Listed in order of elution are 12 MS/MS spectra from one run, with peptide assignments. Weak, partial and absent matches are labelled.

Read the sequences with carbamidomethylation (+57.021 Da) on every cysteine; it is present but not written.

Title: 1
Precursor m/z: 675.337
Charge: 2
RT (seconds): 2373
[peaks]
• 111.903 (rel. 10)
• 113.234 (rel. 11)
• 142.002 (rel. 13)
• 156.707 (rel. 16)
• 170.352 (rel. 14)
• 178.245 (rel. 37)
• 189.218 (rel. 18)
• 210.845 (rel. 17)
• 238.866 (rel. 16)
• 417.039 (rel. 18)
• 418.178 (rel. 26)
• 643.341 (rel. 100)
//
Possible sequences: unassigned

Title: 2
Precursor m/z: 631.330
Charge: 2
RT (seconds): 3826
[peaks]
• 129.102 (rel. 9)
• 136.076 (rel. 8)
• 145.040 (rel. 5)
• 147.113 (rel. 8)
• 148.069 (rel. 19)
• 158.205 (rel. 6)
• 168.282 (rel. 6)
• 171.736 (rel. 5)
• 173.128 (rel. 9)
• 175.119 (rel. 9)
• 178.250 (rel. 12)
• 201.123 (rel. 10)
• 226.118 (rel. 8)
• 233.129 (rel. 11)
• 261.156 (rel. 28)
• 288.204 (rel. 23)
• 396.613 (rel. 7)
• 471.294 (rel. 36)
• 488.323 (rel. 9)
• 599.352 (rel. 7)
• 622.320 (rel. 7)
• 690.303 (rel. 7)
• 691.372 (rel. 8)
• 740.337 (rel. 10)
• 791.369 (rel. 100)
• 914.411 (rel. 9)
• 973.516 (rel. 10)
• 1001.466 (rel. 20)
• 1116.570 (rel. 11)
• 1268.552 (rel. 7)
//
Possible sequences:
1) REVFSGDPINK [0.75]
2) other [0.25]
Assignments: 129.102 [y(1)-18]; 147.113 [y(1)]; 261.156 [y(2)]; 471.294 [y(4)]; 622.320 [prec-18^2]; 791.369 [b(7)]

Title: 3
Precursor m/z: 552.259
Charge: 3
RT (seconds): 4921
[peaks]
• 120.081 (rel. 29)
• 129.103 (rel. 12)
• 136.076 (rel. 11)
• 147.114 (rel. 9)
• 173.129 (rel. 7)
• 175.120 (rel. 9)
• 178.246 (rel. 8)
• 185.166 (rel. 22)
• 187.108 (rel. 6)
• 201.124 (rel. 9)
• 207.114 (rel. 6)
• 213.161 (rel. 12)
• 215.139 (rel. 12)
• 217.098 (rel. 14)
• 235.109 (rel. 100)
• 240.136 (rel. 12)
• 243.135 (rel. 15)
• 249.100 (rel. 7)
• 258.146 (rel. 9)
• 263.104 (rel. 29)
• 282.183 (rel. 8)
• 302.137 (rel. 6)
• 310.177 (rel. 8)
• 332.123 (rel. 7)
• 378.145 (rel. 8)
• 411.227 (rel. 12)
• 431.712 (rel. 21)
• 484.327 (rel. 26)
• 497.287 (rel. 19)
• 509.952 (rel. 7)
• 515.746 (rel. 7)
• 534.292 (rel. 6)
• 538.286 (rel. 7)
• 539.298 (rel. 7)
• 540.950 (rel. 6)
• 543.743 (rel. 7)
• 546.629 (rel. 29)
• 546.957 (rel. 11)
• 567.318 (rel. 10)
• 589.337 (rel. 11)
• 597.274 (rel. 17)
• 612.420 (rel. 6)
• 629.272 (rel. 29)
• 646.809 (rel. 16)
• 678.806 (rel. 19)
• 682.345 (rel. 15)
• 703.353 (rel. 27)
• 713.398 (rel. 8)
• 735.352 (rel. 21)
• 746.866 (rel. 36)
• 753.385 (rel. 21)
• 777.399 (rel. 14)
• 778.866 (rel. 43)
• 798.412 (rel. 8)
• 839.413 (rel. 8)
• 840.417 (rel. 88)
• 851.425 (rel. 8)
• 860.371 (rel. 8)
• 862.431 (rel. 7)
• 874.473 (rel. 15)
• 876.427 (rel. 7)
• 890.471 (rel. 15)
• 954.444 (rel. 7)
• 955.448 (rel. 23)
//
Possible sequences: unassigned

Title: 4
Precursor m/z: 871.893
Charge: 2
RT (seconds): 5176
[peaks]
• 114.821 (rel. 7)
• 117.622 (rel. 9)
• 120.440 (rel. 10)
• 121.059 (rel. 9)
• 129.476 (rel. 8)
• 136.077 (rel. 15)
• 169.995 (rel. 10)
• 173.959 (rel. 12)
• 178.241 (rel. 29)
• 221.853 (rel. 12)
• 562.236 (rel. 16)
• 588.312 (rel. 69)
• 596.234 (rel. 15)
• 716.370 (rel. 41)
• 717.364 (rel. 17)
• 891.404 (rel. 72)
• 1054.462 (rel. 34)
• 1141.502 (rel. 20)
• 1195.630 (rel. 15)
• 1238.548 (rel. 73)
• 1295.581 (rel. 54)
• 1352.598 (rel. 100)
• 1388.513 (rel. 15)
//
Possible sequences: not identified

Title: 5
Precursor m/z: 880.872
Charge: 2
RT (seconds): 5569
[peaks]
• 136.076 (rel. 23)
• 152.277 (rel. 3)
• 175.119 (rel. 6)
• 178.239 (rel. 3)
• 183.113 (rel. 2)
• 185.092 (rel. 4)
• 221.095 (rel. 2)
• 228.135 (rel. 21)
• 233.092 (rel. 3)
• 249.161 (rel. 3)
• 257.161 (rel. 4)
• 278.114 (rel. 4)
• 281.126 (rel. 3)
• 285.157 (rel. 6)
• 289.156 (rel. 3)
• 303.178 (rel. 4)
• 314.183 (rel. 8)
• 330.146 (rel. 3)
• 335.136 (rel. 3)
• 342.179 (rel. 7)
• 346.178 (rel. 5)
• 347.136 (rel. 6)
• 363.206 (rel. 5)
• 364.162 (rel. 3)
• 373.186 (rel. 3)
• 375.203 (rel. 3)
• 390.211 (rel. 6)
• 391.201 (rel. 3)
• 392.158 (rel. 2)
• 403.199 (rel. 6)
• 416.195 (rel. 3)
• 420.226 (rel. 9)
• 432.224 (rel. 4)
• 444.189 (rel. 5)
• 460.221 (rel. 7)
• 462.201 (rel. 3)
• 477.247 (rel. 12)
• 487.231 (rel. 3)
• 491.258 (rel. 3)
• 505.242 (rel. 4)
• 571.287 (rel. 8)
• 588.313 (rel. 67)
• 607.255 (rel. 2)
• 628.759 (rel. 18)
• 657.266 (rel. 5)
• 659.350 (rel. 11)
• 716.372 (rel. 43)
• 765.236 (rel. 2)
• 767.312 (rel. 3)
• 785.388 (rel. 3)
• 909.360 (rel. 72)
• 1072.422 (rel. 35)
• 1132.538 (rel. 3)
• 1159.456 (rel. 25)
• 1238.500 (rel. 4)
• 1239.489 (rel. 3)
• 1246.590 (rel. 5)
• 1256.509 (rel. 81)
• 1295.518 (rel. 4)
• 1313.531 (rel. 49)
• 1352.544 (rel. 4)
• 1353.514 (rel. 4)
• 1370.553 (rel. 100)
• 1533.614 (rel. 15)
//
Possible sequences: no confident match

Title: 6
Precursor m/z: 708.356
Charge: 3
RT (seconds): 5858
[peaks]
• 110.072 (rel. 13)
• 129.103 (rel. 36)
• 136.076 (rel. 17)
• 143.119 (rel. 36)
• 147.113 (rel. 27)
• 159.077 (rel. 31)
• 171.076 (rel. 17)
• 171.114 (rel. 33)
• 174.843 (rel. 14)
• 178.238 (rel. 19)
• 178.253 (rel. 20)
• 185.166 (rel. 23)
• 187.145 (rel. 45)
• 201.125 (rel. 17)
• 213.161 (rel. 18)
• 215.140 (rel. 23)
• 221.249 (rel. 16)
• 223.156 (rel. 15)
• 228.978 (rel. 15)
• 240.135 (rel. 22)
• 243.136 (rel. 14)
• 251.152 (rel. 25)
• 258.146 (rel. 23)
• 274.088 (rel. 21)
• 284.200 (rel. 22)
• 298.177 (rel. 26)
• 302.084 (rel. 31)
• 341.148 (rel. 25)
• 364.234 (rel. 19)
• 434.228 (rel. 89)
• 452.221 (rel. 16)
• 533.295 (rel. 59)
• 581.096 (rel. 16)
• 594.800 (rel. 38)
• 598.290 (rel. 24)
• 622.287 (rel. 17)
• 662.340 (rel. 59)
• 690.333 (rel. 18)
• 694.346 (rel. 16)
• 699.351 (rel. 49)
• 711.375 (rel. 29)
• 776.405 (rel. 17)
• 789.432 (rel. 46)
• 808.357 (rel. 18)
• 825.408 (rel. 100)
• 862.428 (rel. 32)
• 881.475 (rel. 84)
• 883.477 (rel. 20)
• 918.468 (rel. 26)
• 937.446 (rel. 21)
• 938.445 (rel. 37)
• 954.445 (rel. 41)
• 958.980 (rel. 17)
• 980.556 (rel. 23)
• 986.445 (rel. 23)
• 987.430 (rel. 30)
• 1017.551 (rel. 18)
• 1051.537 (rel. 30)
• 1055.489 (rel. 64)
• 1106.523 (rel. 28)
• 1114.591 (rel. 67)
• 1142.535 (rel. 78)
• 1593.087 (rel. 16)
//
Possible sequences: not identified
Some peaks fit a peptide that may have been co-isolated: GLLEKPDQVSTEYEVGTEK (3+), giving 147.113 [y(1)]; 171.114 [b(2)]; 434.228 [y(4)]; 533.295 [y(5)]; 662.340 [y(6)]; 881.475 [b(8)]; 954.445 [y(8)]; 1055.489 [y(9)]

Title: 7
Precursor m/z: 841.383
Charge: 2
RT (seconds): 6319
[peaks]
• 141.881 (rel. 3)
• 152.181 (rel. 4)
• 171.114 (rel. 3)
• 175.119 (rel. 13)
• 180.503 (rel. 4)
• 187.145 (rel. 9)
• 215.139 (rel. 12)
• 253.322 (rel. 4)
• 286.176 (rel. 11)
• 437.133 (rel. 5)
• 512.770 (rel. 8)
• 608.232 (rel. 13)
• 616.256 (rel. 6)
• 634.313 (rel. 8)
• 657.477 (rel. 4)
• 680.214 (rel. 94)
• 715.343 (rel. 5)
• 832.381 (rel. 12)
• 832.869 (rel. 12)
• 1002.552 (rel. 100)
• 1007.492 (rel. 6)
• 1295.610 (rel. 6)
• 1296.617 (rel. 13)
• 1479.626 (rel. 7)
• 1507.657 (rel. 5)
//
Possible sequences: no peptide assigned

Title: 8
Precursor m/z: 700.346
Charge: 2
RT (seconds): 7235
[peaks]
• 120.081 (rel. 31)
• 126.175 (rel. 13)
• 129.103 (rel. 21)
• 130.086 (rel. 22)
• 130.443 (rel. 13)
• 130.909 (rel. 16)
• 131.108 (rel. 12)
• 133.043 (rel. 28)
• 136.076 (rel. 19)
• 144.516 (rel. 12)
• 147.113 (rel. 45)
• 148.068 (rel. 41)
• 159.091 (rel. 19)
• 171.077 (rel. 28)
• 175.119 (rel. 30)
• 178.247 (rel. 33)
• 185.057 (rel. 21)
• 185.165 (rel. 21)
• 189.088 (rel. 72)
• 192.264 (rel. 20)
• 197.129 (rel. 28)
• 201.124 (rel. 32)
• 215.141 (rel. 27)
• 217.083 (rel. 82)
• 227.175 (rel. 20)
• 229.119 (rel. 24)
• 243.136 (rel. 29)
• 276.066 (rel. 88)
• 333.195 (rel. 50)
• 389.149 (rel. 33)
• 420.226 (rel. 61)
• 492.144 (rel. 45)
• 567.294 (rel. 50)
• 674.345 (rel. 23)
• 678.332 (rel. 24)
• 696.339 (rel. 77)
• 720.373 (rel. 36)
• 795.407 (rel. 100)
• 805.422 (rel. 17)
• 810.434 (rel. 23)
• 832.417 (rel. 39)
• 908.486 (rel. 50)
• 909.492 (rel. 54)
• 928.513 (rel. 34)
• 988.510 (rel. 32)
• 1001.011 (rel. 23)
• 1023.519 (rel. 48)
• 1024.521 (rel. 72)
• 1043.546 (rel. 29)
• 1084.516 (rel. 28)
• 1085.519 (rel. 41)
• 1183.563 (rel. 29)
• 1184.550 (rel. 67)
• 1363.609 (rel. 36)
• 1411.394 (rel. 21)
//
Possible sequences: not identified
Some peaks fit a peptide that may have been co-isolated: SECDIVEFSWK (2+), giving 147.113 [y(1)]; 217.083 [b(2)]; 333.195 [y(2)]; 420.226 [y(3)]; 567.294 [y(4)]; 696.339 [y(5)]; 795.407 [y(6)]; 908.486 [y(7)]; 1023.519 [y(8)]

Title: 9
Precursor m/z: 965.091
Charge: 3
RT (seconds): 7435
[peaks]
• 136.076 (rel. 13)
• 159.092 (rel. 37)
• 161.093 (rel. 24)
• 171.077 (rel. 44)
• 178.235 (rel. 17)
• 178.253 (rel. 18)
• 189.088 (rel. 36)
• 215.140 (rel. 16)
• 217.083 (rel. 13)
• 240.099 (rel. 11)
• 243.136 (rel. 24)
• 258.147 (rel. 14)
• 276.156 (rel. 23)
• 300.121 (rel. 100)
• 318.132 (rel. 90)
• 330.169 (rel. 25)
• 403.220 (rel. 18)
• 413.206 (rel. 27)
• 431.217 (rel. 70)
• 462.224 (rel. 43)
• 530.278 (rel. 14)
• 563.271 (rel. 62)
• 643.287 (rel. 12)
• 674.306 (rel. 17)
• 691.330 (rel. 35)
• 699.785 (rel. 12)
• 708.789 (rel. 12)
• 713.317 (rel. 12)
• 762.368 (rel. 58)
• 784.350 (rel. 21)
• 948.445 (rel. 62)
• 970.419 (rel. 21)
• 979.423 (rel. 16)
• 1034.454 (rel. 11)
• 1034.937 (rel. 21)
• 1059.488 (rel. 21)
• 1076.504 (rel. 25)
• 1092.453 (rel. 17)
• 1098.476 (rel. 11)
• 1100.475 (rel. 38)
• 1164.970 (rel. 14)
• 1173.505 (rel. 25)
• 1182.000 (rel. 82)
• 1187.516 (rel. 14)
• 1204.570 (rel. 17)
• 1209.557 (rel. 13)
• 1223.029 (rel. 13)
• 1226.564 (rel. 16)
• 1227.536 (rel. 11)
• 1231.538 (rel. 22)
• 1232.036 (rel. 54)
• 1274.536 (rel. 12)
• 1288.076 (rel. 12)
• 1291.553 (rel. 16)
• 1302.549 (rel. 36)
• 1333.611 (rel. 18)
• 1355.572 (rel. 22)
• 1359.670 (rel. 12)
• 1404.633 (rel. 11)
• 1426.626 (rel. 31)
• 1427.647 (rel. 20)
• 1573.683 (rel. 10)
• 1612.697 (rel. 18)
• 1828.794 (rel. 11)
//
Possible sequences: no reliable match

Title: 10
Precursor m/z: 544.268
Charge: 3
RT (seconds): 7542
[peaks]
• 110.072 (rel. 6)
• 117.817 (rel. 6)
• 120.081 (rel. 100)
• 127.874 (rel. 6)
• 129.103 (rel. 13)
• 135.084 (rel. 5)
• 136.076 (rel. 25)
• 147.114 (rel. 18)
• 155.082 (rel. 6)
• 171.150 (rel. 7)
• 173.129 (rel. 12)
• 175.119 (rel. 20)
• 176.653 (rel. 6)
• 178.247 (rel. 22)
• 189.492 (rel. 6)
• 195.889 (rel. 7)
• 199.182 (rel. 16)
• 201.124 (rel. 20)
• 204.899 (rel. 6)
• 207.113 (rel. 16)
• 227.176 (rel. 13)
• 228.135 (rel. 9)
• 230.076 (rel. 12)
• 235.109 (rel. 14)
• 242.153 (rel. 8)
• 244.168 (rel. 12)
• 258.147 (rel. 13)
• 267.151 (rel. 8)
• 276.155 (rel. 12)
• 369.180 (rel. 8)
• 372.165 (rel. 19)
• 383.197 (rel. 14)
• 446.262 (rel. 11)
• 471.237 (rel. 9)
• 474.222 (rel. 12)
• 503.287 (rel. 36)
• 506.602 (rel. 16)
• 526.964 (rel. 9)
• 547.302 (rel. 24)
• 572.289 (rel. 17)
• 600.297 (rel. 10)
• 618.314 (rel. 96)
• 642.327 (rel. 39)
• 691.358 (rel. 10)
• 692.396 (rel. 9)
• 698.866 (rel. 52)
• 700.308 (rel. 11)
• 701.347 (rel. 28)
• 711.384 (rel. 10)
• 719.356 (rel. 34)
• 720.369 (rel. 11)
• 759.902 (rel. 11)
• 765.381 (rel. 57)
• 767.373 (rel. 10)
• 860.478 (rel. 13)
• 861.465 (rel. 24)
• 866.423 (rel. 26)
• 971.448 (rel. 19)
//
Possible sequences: unidentified

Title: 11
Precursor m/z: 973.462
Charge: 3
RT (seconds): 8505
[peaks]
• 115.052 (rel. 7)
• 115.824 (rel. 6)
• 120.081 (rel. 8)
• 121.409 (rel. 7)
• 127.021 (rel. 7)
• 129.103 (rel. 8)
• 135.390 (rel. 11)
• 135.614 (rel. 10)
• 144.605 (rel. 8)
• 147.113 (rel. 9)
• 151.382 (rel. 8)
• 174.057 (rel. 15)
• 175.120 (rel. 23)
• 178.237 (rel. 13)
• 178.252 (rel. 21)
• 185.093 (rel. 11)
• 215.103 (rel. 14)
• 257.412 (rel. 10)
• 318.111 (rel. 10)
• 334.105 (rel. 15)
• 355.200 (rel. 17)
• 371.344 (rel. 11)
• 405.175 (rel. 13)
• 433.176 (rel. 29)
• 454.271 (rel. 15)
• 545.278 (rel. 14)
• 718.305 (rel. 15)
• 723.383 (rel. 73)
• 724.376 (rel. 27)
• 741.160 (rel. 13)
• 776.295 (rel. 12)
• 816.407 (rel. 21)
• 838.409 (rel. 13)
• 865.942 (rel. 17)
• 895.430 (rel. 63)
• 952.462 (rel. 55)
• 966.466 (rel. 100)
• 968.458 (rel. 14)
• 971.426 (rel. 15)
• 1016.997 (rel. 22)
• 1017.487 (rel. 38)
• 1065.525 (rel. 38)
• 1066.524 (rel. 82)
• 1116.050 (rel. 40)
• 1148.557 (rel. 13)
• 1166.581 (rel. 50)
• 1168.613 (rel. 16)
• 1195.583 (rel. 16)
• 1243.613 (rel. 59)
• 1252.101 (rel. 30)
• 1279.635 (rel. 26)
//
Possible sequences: unidentified

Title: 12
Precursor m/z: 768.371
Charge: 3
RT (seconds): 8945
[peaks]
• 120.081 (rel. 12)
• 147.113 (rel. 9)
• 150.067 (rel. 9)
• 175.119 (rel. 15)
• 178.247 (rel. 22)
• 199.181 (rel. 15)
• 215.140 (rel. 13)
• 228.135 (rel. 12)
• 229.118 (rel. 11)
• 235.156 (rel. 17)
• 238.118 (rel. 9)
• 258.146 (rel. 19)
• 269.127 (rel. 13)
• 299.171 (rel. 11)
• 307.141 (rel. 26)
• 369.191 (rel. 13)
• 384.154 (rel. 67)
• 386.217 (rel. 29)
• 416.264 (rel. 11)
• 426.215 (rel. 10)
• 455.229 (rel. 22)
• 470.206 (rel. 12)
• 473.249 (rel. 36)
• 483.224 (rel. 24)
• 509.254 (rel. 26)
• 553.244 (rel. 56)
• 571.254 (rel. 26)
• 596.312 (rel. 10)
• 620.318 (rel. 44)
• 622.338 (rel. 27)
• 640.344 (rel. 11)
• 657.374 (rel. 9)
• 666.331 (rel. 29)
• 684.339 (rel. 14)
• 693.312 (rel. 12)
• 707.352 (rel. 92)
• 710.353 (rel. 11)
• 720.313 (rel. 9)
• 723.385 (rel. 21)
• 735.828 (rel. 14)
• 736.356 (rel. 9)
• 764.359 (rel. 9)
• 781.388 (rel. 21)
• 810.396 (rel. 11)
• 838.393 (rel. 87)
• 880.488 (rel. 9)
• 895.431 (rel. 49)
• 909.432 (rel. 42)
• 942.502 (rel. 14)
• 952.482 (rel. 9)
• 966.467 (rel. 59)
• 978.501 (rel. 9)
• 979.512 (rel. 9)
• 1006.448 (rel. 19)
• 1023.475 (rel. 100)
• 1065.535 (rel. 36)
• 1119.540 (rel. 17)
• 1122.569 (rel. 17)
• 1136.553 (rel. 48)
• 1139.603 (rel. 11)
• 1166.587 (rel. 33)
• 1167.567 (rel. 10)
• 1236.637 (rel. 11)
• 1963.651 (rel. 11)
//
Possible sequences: no confident match

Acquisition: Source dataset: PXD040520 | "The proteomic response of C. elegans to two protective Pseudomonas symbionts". Sample origin: Caenorhabditis elegans. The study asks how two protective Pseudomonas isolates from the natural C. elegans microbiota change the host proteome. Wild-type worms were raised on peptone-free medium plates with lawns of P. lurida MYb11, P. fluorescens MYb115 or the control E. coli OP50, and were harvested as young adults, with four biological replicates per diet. Sample details: material: whole body; genotype: wild type; treatment: Pseudomonas lurida MYb11; time: 12 h post L4 (young adult); medium: peptone-free medium plates. The proteins underwent trypsin digestion. Mass spectrometer: Orbitrap Fusion Lumos. Fragmentation method: HCD.